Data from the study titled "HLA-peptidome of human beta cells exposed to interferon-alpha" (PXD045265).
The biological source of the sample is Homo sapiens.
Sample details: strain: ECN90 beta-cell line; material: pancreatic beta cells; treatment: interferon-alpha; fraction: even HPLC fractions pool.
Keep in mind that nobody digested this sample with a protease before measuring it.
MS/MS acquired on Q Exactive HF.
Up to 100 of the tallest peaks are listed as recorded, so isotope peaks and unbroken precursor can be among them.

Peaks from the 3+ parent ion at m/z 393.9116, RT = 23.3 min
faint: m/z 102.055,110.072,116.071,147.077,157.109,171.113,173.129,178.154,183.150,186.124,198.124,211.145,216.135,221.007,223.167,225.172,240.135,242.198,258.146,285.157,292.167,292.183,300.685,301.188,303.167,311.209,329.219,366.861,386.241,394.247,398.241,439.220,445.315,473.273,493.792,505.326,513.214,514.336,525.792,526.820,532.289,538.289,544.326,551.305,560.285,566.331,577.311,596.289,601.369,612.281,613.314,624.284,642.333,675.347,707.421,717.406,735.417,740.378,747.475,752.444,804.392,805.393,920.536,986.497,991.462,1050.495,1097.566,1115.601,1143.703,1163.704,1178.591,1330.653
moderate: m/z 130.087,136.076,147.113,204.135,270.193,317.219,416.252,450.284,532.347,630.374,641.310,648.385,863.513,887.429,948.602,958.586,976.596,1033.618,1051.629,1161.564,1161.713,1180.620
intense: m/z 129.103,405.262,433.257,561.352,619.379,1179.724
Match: RLYKSSKIGK
Match confidence: 99%
Error: -0.5 ppm | Explained intensity: 67% | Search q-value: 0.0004 | From protein: DNA-directed primase/polymerase protein (PRIMPOL, Q96LW4) | Residues: 291-300 | Protein's organism: Homo sapiens | Measured neutral mass: 1178.713 Da
Fragment matches: 147.113 y1, 204.135 y2, 317.219 y3, 445.315 y4, 532.347 y5, 619.379 y6, 747.475 y7, 270.193 b2, 433.257 b3, 561.352 b4, 648.385 b5, 735.417 b6, 863.513 b7, 976.596 b8, 1033.618 b9, 129.103 y1-H2O, 130.087 y1-NH3, 186.124 y2-H2O, 514.336 y5-H2O, 601.369 y6-H2O, 544.326 b4-NH3, 630.374 b5-H2O, 717.406 b6-H2O, 958.586 b8-H2O, 242.198 a2, 405.262 a3, 707.421 a6, 948.602 a8, 1179.724 precursor, 171.113 int(IG), 198.124 int(KS-H2O), 216.135 int(KS), 285.157 int(KSS-H2O), 292.167 int(YK), 303.167 int(KSS), 311.209 int(SKI-H2O), 329.219 int(SKI), 386.241 int(SKIG), 416.252 int(SSKI), 136.076 immonium Y
Probable co-eluting peptide: KVM(+15.99)EHVYEK, 3+, precursor 393.53. Ions: 439.220 y3, 538.289 y4, 641.310 b5, 675.347 y5, 740.378 b6, 804.392 y6, 1050.495 y8